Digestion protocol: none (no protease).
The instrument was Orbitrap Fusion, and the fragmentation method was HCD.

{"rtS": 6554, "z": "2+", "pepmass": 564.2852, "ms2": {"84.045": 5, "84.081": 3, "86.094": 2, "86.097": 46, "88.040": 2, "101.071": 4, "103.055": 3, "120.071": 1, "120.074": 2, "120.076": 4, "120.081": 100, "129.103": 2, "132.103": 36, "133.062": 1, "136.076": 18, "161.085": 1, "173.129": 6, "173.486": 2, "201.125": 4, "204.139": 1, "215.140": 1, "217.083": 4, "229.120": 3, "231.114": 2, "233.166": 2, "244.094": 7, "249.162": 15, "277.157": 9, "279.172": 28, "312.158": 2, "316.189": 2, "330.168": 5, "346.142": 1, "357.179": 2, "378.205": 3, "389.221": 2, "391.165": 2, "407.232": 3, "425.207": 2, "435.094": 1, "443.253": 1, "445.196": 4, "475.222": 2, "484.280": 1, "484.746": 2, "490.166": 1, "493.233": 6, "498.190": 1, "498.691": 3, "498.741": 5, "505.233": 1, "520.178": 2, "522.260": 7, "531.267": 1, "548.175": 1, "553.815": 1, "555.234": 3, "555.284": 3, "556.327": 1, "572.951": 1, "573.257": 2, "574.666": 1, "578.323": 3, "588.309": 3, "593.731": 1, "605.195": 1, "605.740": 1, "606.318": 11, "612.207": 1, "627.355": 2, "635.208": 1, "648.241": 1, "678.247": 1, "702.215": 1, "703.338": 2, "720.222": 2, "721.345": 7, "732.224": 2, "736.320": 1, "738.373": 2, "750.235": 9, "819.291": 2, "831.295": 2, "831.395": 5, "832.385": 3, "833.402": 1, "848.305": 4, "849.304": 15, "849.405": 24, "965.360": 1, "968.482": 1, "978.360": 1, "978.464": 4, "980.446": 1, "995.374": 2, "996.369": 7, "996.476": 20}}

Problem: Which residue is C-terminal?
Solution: Leucine or isoleucine, i.e. L/I.

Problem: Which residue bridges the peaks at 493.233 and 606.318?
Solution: It works out to 113.085, which fits leucine or isoleucine (L/I) (residue mass 113.084).

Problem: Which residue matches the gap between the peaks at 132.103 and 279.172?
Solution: A gap of 147.069 fits phenylalanine (F), residue mass 147.068.

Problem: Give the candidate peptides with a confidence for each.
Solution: YLTDLDQFL (confidence 99%)

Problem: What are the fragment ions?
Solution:
132.103,y1+
279.172,y2+
407.232,y3+
522.260,y4+
277.157,b2+
378.205,b3+
493.233,b4+
606.318,b5+
721.345,b6+
849.405,b7+
996.476,b8+
389.221,y3-H2O+
505.233,y4-NH3+
833.402,y7-H2O+
475.222,b4-H2O+
588.309,b5-H2O+
703.338,b6-H2O+
831.395,b7-H2O+
832.385,b7-NH3+
978.464,b8-H2O+
249.162,a2+
578.323,a5+
968.482,a8+
555.284,precursor-H2O++
201.125,internal DL-CO
215.140,internal LT
217.083,internal TD
229.120,internal DL
244.094,internal DQ
312.158,internal LTD-H2O
330.168,internal LTD
357.179,internal LDQ
391.165,internal DQF
443.253,internal LTDL
445.196,internal TDLD
84.045,Q-NH3 immonium
86.097,L/I immonium
88.040,D immonium
101.071,Q immonium
120.081,F immonium
136.076,Y immonium

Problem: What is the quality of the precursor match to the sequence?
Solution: With a calculated m/z of 564.2846, the error comes to +1.1 ppm.

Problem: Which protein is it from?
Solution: Testis-expressed protein 10 (TEX10, Q9NXF1), residues 719 to 727.

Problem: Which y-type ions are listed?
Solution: y1, y2, y3 and y4.

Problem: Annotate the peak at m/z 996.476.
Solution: The peak at m/z 996.476 is the ion b8+, which here means the first 8 residues (YLTDLDQF), charge 1+.